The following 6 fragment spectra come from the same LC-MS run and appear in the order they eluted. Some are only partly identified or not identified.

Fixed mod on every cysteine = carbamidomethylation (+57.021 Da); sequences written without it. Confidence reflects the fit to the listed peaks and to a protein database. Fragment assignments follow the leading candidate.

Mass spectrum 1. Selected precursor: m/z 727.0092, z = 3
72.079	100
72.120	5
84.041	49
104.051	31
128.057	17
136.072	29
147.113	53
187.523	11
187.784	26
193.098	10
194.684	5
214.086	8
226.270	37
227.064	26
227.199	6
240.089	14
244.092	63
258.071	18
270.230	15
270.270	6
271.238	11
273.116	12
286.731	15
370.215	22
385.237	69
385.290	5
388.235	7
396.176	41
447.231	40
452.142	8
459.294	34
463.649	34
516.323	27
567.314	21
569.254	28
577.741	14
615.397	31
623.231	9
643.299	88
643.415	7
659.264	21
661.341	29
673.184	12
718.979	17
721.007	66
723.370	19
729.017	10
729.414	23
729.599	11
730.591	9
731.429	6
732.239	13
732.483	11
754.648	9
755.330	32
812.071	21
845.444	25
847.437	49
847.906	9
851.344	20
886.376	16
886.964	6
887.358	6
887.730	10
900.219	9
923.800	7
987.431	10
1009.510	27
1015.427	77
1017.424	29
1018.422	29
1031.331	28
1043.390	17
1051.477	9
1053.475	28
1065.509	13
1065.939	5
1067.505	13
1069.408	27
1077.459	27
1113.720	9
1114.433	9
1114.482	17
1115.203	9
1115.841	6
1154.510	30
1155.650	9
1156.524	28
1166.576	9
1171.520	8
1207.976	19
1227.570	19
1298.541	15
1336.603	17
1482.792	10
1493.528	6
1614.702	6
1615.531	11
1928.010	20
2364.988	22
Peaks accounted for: y(1) = 147.11; y(4) = 459.29; y(5) = 516.32; y(6) = 615.40; y(8) = 845.44; y(10) = 1065.51; b(5) = 659.26; b(7) = 886.38; b(8) = 1015.43; b(9) = 1114.48; b(10) = 1171.52; b(2)-18 = 227.06; b(6)-17 = 755.33; b(10)-17 = 1154.51; b(10)-17(2+) = 577.74; a(8) = 987.43; precursor-18(3+) = 721.01; int(GGVR) = 370.22; immonium V = 72.08; immonium E-18 = 84.04
Potential peptides:
* EDEERLNEVGYDDVGGVRK (prob. 0.95)
PTMs: none
Chemical formula: C90H143N27O36
Error: -6.0 ppm
Matched intensity: 31%
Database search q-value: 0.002
Order not fixed by the main ion series: E1-R5, L6-N7, G16-R18

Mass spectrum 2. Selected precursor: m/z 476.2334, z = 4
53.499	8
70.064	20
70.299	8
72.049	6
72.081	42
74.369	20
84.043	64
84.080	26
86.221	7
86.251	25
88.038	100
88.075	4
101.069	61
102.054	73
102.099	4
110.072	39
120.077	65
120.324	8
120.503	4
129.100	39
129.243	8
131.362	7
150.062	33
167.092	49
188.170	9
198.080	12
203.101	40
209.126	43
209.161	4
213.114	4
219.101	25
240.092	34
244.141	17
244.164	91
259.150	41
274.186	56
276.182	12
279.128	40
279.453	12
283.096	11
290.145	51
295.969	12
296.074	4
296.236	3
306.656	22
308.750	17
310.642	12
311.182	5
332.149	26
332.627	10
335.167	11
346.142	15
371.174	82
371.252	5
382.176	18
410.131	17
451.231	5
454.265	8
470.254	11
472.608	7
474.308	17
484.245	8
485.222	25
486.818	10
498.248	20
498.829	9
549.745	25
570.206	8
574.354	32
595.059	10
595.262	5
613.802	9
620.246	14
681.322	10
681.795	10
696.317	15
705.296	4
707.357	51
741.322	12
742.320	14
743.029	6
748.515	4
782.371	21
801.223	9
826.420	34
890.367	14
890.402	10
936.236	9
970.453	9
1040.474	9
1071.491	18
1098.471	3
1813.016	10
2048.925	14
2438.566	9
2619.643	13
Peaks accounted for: y(2) = 244.16; y(6) = 707.36; b(4) = 498.25; b(5)(2+) = 306.66; b(6) = 741.32; b(6)(2+) = 371.17; b(8)(2+) = 485.22; b(9) = 1098.47; b(9)(2+) = 549.75; y(1)-18 = 129.10; b(5)-17 = 595.26; a(2) = 276.18; a(4) = 470.25; int(PSF) = 332.15; immonium P = 70.06; immonium E-18 = 84.04; immonium K-17 = 84.08; immonium D = 88.04; immonium Q = 101.07; immonium E = 102.05; immonium H = 110.07; immonium F = 120.08
Potential peptides:
* RFGHNEIDEPSFTQPK (prob. 0.90)
PTMs: none
Chemical formula: C84H124N24O27
Error: -1.2 ppm
Matched intensity: 43%
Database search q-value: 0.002
Order not fixed by the main ion series: R1-H4, I7-D8, S11-Q14, P15-K16

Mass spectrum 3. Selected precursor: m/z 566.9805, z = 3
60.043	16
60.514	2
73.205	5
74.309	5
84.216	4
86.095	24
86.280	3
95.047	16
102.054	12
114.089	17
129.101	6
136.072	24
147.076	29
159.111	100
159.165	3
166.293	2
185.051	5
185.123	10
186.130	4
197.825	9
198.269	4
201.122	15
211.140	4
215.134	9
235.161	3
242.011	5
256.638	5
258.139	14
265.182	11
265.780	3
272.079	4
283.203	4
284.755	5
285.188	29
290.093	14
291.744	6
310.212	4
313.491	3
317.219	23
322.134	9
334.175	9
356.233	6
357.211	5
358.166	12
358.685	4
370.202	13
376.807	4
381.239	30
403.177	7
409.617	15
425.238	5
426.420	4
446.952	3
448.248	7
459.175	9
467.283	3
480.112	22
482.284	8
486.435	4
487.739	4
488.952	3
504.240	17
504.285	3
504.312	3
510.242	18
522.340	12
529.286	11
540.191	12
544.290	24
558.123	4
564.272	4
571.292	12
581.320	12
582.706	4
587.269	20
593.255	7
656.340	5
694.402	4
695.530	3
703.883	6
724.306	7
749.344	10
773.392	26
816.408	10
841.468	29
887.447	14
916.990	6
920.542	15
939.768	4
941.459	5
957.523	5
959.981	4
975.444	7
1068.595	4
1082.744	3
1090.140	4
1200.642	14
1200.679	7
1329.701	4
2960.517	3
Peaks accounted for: nothing assigned
Potential peptides: no confident match

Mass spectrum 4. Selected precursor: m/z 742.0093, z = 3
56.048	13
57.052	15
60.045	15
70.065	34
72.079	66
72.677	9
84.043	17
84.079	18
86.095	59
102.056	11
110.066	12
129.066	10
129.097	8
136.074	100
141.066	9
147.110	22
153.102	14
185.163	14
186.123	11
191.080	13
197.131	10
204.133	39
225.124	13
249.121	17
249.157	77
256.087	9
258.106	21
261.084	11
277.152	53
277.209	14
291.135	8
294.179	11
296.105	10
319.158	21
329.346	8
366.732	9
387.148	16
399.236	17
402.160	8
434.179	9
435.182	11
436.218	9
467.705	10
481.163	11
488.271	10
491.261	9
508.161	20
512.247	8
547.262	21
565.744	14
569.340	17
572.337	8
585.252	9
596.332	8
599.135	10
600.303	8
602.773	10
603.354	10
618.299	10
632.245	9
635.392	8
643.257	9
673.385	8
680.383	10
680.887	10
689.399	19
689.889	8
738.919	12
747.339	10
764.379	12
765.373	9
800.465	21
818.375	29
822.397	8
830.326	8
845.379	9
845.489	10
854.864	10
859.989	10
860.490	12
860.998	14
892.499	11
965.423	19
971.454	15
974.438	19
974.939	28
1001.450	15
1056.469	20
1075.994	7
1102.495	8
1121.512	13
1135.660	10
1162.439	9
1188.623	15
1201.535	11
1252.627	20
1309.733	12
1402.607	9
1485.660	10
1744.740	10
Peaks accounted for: y(1) = 147.11; y(2) = 204.13; y(3) = 319.16; y(4) = 434.18; y(5) = 547.26; y(6) = 618.30; y(7) = 747.34; y(8) = 818.38; y(18)(2+) = 974.44; b(2) = 277.15; b(6) = 764.38; b(9) = 1121.51; y(1)-18 = 129.10; y(2)-18 = 186.12; y(6)-18 = 600.30; y(10)-17 = 971.45; y(18)-18(2+) = 965.42; a(2) = 249.16; int(PMEDGL) = 643.26; immonium P = 70.07; immonium E-18 = 84.04; immonium K-17 = 84.08; immonium L/I = 86.10; immonium E = 102.06; immonium Y = 136.07; b(6) isotope = 765.37; y(18)(2+) isotope = 974.94
Potential peptides:
* LYMEARPMEDGLAEAIDDGK (prob. 0.99)
PTMs: none
Chemical formula: C94H150N24O34S2
Error: -5.7 ppm
Matched intensity: 43%
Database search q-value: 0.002
Order not fixed by the main ion series: L1-Y2, M3-R6, P7-E9, D10-L12

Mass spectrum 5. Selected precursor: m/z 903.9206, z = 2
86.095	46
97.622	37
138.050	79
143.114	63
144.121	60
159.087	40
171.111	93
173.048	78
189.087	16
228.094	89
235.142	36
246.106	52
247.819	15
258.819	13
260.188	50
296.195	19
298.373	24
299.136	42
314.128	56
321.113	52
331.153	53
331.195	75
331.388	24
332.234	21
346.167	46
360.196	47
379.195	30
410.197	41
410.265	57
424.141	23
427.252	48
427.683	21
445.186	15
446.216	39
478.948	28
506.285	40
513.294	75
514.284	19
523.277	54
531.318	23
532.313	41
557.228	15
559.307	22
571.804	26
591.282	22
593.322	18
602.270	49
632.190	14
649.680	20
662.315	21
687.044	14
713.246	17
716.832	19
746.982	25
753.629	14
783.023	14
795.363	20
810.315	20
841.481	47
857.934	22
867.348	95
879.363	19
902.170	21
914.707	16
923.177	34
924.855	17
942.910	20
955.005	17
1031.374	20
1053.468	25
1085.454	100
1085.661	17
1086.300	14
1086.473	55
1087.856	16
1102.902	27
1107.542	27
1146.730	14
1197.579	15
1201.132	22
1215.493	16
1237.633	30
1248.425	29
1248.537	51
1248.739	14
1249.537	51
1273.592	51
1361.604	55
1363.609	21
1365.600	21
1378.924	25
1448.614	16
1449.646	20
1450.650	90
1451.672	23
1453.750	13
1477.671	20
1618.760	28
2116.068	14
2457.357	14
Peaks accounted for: y(2) = 260.19; y(6) = 662.32; y(9) = 1085.45; y(10) = 1248.54; y(11) = 1361.60; y(12) = 1448.61; y(14) = 1618.76; b(2) = 189.09; b(3) = 246.11; b(5) = 446.22; b(6) = 559.31; b(3)-18 = 228.09; immonium L/I = 86.10; y(9) isotope = 1086.47; y(10) isotope = 1249.54
Potential peptides:
* STGISLYYEMSDEALK (prob. 0.99)
PTMs: none
Chemical formula: C79H123N17O29S
Error: -7.0 ppm
Matched intensity: 20%
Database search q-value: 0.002
Order not fixed by the main ion series: S1-T2, Y8-M10, S11-A14, L15-K16

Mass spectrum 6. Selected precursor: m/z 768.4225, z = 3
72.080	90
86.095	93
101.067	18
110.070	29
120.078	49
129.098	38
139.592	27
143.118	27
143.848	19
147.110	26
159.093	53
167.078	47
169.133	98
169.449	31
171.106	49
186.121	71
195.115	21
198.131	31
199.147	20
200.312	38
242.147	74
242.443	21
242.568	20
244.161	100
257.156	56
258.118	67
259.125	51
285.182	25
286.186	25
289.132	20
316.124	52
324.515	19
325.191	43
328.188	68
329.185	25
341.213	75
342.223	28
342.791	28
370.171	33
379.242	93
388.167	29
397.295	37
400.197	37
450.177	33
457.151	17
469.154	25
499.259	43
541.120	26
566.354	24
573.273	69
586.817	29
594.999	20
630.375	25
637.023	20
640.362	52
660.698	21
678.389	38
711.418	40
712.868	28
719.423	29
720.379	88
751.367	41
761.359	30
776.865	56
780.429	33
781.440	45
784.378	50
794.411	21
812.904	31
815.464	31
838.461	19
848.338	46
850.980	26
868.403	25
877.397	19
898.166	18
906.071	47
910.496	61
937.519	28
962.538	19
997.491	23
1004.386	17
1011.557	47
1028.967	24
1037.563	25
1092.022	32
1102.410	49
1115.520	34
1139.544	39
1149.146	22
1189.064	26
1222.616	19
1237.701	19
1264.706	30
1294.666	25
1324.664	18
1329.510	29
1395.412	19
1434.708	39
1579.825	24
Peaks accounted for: y(1) = 147.11; y(2) = 244.16; y(3) = 341.21; y(3)(2+) = 171.11; y(6) = 640.36; y(9) = 997.49; y(16)(2+) = 838.46; b(3) = 242.15; b(5) = 499.26; y(1)-18 = 129.10; y(15)-17(2+) = 794.41; b(18)-18(2+) = 937.52; immonium V = 72.08; immonium L/I = 86.10; immonium W = 159.09
Potential peptides:
* AAVAWEAGKPLVIEEVEVAPPK (prob. 0.90)
PTMs: none
Chemical formula: C107H171N25O31
Error: -5.0 ppm
Matched intensity: 21%
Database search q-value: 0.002
Order not fixed by the main ion series: A1-V3, A4-W5, A7-I13, E14-V16, E17-A19

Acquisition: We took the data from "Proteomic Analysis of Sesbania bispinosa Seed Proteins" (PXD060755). Cleaved with trypsin. Instrument used: 6540 Q-TOF LC/MS.